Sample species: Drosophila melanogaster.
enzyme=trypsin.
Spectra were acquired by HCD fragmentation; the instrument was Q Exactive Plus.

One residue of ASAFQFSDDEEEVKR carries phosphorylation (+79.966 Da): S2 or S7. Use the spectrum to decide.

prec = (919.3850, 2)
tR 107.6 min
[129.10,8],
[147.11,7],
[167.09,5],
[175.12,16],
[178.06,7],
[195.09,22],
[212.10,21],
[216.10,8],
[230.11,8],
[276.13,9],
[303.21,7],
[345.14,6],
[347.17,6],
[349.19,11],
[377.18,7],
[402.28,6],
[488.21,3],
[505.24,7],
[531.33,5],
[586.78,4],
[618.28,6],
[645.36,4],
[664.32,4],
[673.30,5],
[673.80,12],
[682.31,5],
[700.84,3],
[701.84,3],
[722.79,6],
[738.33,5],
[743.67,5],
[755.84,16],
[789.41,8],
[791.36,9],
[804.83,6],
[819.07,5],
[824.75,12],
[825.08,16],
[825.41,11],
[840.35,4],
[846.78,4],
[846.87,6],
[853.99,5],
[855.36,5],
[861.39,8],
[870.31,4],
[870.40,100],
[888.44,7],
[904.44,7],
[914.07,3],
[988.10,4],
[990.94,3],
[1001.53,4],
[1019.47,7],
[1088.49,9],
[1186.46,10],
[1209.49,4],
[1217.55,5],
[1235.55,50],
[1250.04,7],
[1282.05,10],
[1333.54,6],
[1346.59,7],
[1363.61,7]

The residue carrying it is S7: ASAFQFS[Phospho]DDEEEVKR. ion(s): b3 at 230.11, b5 at 505.24 and y9 at 1186.46 | fits: S7 | does not fit: S2.

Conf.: 0.99
Ion assignments:
mz,ion
870.40,precursor-H3PO4++
1235.55,y10-H3PO4
212.10,b3-H2O
755.84,y12-H3PO4++
175.12,y1
349.19,a4
1186.46,y9
1088.49,y9-H3PO4
791.36,y13-H3PO4++
276.13,internal FQ
230.11,b3
789.41,y6
1019.47,y8
303.21,y2
505.24,b5
377.18,b4
1363.61,y11-H3PO4
904.44,y7
804.83,y12++
1333.54,y10
618.28,y10-H3PO4++
722.79,y11-NH3++
402.28,y3
347.17,internal AFQ
682.31,y11-H3PO4++
531.33,y4
840.35,y13++
488.21,b5-NH3